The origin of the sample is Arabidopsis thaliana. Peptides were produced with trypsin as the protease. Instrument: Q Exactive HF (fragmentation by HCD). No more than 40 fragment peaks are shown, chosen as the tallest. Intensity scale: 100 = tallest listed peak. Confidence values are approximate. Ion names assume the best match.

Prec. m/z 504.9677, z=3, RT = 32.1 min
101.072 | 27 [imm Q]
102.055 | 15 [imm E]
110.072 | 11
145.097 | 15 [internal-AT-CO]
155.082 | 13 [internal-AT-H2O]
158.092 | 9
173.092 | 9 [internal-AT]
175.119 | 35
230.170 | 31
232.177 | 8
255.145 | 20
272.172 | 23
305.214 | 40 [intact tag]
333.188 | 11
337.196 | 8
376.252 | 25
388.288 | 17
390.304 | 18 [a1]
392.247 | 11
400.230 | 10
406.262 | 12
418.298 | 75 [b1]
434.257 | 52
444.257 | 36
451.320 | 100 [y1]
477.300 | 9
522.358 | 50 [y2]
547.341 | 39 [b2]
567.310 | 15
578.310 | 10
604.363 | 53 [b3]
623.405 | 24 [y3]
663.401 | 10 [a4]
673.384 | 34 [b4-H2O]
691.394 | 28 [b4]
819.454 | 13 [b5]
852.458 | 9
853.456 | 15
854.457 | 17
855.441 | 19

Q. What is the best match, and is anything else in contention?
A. (tmtpro)-IEGSQATAK(tmtpro), 99%

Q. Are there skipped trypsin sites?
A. None were missed.